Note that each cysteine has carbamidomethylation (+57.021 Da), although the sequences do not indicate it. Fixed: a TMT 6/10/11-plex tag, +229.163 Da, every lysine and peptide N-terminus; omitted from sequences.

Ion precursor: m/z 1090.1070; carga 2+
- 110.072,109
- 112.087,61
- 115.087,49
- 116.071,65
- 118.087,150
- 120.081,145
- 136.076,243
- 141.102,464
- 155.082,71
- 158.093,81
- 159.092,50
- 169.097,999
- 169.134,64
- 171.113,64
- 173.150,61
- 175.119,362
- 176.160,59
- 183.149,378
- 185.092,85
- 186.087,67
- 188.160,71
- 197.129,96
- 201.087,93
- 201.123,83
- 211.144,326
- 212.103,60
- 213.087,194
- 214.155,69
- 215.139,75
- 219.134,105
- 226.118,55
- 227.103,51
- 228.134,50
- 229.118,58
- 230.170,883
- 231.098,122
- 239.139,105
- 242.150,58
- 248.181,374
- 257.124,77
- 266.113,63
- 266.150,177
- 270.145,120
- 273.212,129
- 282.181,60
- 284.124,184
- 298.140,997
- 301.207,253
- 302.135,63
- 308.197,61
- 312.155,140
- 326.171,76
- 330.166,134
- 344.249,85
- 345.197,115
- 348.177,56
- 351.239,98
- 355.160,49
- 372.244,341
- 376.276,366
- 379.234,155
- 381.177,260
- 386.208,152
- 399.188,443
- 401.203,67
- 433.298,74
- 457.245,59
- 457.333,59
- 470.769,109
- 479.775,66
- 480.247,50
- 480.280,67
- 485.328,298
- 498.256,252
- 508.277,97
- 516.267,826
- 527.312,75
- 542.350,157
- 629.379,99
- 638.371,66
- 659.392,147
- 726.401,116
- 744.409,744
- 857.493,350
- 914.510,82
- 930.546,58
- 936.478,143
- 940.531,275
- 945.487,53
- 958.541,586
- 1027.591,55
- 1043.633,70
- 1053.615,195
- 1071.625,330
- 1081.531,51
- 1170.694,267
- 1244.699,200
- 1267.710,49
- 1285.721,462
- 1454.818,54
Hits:
1) AALGSDLTLVDPAPLPAETV | confident, 99%
Mods: only the fixed ones | Formula: C95[13C]4H164N21[15N]O32 | Explained intensity: 57% | Bonds covered: 16 of 19 | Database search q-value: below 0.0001 | Neutral mass: 2178.199 Da | Order taken from the database: P12-A13, P14-L15, P16-A17
Explained peaks:
ion	m/z
PAE internal	298.140
cleaved tag	230.170
y5	516.267
b6	744.409
b8	958.541
b11	1285.721
PAET internal	399.188
b7	857.493
b2	372.244
b9	1071.625
b3	485.328
b8-H2O	940.531
b10	1170.694
DPAP internal	381.177
b1	301.207
y5-H2O	498.256
b9-H2O	1053.615
DPA internal	284.124
PAP internal	266.150
b4	542.350
PAPL internal	379.234
y1	118.087
VDP internal	312.155
y3-H2O	330.166
a1	273.212
y7	726.401
y2	219.134
b5	629.379
PLPAE internal	508.277
a2	344.249
y2-H2O	201.123
a9	1043.633
y4-H2O	401.203
AET internal	302.135
PLP internal	308.197
APL internal	282.181
a3	457.333
a8	930.546
ALG internal	242.150
y3	348.177
b11-H2O	1267.710

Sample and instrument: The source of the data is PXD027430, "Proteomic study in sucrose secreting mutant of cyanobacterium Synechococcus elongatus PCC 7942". Origin (species): Synechococcus elongatus PCC 7942 = FACHB-805. Protease used: trypsin. The instrument used was Q Exactive HF.